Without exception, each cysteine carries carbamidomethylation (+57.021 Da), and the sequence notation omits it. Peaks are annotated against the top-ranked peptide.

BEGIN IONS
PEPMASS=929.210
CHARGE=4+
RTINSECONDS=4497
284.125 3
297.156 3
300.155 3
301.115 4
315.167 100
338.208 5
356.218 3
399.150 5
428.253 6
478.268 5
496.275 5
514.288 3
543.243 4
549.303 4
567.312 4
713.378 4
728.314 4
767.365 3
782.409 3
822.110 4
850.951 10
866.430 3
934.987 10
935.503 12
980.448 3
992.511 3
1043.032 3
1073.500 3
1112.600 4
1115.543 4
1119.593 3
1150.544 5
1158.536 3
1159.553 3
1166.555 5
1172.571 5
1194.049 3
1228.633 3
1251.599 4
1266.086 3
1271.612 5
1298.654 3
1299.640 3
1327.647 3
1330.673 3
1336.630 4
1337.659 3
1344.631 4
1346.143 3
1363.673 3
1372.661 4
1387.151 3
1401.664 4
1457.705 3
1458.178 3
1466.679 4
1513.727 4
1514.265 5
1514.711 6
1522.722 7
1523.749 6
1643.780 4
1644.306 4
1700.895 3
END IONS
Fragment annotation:
m/z 315.167: y3
m/z 428.253: y4
m/z 1299.640: y24 2+
m/z 1457.705: y27 2+
m/z 356.218: b3
m/z 514.288: b5
m/z 713.378: b7
m/z 1330.673: b13
m/z 1115.543: b21 2+
m/z 1336.630: b25 2+
m/z 1458.178: b28 2+
m/z 1522.722: b29 2+
m/z 1643.780: b31 2+
m/z 297.156: y3-H2O
m/z 338.208: b3-H2O
m/z 496.275: b5-H2O
m/z 567.312: b6-H2O
m/z 782.409: b8-H2O
m/z 1271.612: b24-NH3 2+
m/z 1327.647: b25-H2O 2+
m/z 1363.673: b26-NH3 2+
m/z 1513.727: b29-H2O 2+
m/z 300.155: internal-IAN[Deamidated]
m/z 301.115: internal-DGQ
Matches:
* EILGTAQSVGCTIDGQHPHDIIESIAN[Deamidated]GEIEIPAQ (30%)
* EILGTAQSVGCTIDGQ[Deamidated]HPHDIIESIANGEIEIPAQ (10%)
The peaks do not settle the modification site.
Neutral mass: 3712.811 Da

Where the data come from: The digest was prepared with trypsin. Spectra were acquired by HCD fragmentation.